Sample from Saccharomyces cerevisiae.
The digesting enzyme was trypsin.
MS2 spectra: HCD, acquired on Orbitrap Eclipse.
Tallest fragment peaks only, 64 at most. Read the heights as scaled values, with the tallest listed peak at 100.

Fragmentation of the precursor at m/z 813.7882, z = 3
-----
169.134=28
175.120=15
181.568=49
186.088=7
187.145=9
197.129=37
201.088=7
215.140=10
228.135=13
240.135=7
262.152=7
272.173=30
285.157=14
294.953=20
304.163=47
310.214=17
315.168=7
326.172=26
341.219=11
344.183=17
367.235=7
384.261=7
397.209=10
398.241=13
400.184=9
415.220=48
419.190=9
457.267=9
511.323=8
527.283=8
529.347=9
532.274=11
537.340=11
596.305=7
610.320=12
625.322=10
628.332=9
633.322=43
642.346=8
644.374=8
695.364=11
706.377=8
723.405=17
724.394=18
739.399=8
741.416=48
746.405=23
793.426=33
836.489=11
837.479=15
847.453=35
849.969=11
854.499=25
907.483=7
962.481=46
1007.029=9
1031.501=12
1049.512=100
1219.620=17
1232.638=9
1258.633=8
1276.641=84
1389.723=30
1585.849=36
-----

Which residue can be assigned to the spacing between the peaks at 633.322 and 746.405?
The interval measures 113.083 and matches leucine or isoleucine (L/I), residue mass 113.084.

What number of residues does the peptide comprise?
22 residues.

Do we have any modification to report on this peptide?
Yes. The peptide carries the following: acetylation on K13.

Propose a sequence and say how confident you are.
LTEIANVIPVIGK[Acetyl]SDTLTLDER
Probability: 99%

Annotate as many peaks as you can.
175.120,y1
186.088,internal AN
187.145,a2
197.129,b2-H2O
215.140,b2
228.135,internal GK[Acetyl]
285.157,internal ANV
304.163,y2
310.214,internal VIP
315.168,internal GK[Acetyl]S
326.172,b3-H2O
341.219,internal IGK[Acetyl]
344.183,b3
367.235,internal PVIG
398.241,internal IANV
415.220,internal TEIA
419.190,y3
457.267,b4
532.274,y4
537.340,internal PVIGK[Acetyl]
610.320,y10²⁺
625.322,b6-NH3
633.322,y5
642.346,b6
695.364,y12²⁺
723.405,b7-H2O
724.394,b7-NH3
741.416,b7
746.405,y6
793.426,y14²⁺
836.489,b8-H2O
837.479,b8-NH3
847.453,y7
849.969,y15²⁺
854.499,b8
962.481,y8
1031.501,y9-H2O
1049.512,y9
1219.620,y10
1258.633,y11-H2O
1276.641,y11
1389.723,y12
1585.849,y14

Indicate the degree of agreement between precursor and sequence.
That is an error of +6.5 ppm, since the calculated m/z is 813.7829.

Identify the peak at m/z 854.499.
Ion: b8. m/z: 854.499. Corresponds to the first 8 residues (LTEIANVI), charge 1+.